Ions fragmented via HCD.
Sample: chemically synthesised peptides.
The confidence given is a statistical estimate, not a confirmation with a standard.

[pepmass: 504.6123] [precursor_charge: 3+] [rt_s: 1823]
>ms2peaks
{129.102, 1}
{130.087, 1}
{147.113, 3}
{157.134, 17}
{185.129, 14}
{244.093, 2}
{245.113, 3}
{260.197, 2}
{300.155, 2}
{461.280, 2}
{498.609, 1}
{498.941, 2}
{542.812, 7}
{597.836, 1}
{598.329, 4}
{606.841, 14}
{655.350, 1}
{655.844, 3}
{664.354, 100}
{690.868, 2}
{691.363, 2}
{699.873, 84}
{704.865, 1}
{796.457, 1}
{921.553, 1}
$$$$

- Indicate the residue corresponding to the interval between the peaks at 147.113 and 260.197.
  The distance between the peaks is 113.084, which fits the residue mass of leucine or isoleucine (L/I), 113.084.

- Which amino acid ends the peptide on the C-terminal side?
  Residue: lysine (K).

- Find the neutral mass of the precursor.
  Neutral mass = 3 × (m/z − 1.00728) = 1510.815 Da.

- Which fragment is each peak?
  {"y1-H2O": 129.10, "y1-NH3": 130.09, "y1": 147.11, "a2": 157.13, "b2": 185.13, "int(DQ)": 244.09, "y2": 260.20, "b3": 300.16, "y7^2": 461.28, "prec-H2O^3": 498.61, "prec-NH3^3": 498.94, "y8^2": 542.81, "y9-H2O^2": 597.84, "y9-NH3^2": 598.33, "y9^2": 606.84, "y10-H2O^2": 655.35, "y10-NH3^2": 655.84, "y10^2": 664.35, "y11-H2O^2": 690.87, "y11-NH3^2": 691.36, "y11^2": 699.87, "y7": 921.55}

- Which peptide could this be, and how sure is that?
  {"LADQYYQRTLLK": "confident, 99%"}

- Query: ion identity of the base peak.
  You are looking at y10^2 at m/z 664.354, which corresponds to the last 10 residues (DQYYQRTLLK), charge 2+.

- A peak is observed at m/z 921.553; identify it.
  At m/z 921.553 the ion is y7, which denotes the last 7 residues (YQRTLLK), charge 1+.